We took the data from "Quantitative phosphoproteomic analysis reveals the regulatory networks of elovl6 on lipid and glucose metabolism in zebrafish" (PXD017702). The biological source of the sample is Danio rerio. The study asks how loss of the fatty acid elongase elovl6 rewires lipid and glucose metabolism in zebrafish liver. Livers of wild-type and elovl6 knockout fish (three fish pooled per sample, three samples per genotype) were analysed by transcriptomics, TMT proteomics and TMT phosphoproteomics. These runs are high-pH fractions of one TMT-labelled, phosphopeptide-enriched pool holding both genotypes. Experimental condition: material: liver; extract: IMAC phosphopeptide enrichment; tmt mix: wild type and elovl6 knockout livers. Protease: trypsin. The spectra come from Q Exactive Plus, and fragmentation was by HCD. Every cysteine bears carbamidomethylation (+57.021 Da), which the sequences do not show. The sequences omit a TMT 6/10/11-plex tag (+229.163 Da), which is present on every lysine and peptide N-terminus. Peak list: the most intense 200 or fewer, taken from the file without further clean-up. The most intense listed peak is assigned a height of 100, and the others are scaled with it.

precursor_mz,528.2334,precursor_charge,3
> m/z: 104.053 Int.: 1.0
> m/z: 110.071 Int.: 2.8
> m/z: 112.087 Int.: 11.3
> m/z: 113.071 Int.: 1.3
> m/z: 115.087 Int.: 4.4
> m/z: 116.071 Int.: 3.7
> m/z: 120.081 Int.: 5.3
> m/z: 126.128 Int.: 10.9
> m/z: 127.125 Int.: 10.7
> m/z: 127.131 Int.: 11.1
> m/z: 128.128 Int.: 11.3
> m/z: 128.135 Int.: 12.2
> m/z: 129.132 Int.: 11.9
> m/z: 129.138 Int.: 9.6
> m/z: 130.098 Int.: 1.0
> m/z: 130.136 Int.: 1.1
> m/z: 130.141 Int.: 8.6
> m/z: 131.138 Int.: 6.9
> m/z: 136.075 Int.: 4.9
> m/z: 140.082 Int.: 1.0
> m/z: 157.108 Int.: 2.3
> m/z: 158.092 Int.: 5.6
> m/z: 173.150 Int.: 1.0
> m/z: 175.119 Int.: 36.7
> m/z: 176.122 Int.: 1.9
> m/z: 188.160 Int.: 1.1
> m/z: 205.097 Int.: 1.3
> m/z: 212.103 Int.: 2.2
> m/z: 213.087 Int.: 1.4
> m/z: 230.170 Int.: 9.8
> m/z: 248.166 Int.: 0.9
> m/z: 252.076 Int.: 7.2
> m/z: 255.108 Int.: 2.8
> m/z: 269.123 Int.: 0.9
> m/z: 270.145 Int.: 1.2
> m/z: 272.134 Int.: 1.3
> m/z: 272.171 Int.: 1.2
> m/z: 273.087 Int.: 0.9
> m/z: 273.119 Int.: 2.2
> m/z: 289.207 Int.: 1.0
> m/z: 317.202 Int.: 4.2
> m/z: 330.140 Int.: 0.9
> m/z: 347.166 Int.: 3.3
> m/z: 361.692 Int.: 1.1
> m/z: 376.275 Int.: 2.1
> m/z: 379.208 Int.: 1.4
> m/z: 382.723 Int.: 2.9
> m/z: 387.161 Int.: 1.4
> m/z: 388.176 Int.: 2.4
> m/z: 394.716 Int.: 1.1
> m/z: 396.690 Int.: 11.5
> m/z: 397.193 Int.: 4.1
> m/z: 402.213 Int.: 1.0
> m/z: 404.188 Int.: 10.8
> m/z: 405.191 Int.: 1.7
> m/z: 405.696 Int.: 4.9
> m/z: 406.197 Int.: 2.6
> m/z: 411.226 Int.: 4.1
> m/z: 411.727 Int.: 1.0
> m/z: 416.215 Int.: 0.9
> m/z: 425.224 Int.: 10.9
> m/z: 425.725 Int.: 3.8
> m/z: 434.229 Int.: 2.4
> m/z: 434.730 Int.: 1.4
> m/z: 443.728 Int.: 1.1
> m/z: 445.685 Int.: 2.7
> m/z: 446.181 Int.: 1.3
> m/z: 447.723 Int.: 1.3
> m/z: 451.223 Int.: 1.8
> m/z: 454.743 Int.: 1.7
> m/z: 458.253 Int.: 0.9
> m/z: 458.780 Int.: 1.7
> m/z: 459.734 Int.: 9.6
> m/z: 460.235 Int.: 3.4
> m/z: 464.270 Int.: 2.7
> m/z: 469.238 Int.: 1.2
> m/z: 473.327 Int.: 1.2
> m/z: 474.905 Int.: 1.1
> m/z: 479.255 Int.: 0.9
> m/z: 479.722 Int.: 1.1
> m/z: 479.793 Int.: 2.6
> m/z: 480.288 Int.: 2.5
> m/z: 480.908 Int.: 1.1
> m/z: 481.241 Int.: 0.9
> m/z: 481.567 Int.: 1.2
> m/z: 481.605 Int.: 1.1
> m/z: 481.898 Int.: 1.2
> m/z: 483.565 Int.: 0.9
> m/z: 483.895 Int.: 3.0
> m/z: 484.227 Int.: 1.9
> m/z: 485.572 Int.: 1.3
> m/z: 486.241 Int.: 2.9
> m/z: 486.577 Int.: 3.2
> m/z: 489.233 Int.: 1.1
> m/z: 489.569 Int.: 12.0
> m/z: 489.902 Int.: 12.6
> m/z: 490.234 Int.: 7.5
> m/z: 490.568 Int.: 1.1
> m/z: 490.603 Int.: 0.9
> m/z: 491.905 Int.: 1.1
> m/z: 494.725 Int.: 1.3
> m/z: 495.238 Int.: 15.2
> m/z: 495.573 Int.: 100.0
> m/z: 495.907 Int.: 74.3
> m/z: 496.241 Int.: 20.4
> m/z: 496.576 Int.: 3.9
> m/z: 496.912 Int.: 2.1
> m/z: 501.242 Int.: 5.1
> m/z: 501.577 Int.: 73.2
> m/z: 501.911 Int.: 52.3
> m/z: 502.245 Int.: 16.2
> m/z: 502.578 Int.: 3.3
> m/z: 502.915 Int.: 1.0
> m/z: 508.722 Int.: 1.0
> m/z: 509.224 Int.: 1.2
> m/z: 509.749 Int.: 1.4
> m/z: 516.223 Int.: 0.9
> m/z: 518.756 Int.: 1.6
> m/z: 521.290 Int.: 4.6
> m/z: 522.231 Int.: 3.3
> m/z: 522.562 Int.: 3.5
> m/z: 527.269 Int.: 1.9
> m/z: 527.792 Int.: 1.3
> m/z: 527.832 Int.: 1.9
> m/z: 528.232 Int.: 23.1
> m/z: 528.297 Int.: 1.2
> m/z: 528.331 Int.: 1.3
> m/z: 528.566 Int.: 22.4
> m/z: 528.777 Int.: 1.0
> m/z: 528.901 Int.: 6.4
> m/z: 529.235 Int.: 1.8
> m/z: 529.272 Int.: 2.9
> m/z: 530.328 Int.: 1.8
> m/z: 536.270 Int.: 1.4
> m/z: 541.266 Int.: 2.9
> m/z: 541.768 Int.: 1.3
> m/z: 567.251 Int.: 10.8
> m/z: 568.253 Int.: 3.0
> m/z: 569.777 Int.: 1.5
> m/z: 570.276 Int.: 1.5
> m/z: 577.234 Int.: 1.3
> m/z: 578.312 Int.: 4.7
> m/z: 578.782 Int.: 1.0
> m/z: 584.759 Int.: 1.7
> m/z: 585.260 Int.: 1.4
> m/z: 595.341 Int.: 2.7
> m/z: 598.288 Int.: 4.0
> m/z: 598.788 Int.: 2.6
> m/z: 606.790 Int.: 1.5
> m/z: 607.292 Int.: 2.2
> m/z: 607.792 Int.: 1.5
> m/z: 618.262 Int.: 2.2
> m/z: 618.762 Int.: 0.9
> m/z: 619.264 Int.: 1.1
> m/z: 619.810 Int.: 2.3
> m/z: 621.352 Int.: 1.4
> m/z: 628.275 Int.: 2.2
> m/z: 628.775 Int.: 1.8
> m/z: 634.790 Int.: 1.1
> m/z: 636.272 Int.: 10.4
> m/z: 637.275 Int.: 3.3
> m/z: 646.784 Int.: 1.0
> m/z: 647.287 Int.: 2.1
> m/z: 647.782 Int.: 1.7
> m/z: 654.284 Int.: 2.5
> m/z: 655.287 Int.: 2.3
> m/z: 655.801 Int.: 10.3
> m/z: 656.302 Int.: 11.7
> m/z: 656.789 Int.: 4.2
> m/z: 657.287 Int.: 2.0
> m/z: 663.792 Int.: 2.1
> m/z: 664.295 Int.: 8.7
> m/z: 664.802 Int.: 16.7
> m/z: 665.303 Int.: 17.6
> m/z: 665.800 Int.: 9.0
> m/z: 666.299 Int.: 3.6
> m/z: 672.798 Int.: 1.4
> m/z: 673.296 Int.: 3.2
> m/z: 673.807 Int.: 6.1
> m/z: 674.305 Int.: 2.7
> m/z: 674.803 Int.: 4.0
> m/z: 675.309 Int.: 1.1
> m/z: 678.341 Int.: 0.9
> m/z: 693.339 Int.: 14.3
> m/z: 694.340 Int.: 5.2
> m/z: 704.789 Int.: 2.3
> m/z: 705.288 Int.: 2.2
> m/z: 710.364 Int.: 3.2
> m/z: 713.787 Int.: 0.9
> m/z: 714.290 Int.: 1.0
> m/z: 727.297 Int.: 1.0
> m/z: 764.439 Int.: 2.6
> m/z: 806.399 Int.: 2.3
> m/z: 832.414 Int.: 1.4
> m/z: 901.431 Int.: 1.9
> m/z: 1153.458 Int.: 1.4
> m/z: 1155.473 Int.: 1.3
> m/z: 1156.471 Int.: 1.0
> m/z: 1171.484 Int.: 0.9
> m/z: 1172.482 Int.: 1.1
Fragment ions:
| m/z | ion |
|---|---|
| 175.119 | y1 |
| 347.166 | y3 |
| 404.188 | y4 |
| 567.251 | y5 |
| 317.202 | b1 |
| 464.270 | b2 |
| 521.290 | b3 |
| 578.312 | b4 |
| 693.339 | b5 |
| 425.224 | b6^2+ |
| 508.722 | b7^2+ |
| 704.789 | b11^2+ |
| 157.108 | y1-H2O |
| 158.092 | y1-NH3 |
| 272.134 | y2-H2O |
| 273.119 | y2-NH3 |
| 330.140 | y3-NH3 |
| 387.161 | y4-NH3 |
| 636.272 | y6-H3PO4 |
| 396.690 | y7-H3PO4^2+ |
| 584.759 | y11-H3PO4^2+ |
| 832.414 | b6-NH3 |
| 416.215 | b6-H2O^2+ |
| 459.734 | b7-H3PO4^2+ |
| 541.266 | b8-H3PO4^2+ |
| 569.777 | b9-H3PO4^2+ |
| 598.288 | b10-H3PO4^2+ |
| 655.801 | b11-H3PO4^2+ |
| 289.207 | a1 |
| 495.573 | p-H3PO4^3+ |
| 522.231 | p-H2O^3+ |
| 528.232 | p^3+ |
| 205.097 | int. FG |
| 112.087 | imm R-NH3 |
| 120.081 | imm F |
| 136.075 | imm Y |
| 230.170 | tag ion |
| 126.128 | reporter ion |
| 127.125 | reporter ion |
| 127.131 | reporter ion |
| 128.128 | reporter ion |
| 128.135 | reporter ion |
| 129.132 | reporter ion |
| 129.138 | reporter ion |
| 130.136 | reporter ion |
| 130.141 | reporter ion |
| 131.138 | reporter ion |
| 176.122 | y1 13C |
| 397.193 | y7-H3PO4^2+ 13C |
| 405.191 | y4 13C |
| 425.725 | b6^2+ 13C |
| 460.235 | b7-H3PO4^2+ 13C |
| 495.907 | p-H3PO4^3+ 13C |
| 496.241 | p-H3PO4^3+ 13C2 |
| 496.576 | p-H3PO4^3+ 13C3 |
| 509.224 | b7^2+ 13C |
| 522.562 | p-H2O^3+ 13C |
| 528.566 | p^3+ 13C |
| 528.901 | p^3+ 13C2 |
| 529.235 | p^3+ 13C3 |
| 541.768 | b8-H3PO4^2+ 13C |
| 568.253 | y5 13C |
| 570.276 | b9-H3PO4^2+ 13C |
| 585.260 | y11-H3PO4^2+ 13C |
| 598.788 | b10-H3PO4^2+ 13C |
| 637.275 | y6-H3PO4 13C |
| 656.302 | b11-H3PO4^2+ 13C |
| 694.340 | b5 13C |
| 705.288 | b11^2+ 13C |
Shortlist:
1) SFGGDRS[+79.9663]YGGDR	very high
Modified residues: phosphorylation on S7; Chemical formula: C60[13C]4H97N19[15N]O25P; Intensity explained: 57%; From protein: Cold inducible RNA binding protein b isoform X1 (cirbpb, A0AC58IF24); Species: Danio rerio; Observed mass: 1581.678 Da; Order taken from the database: G10-D11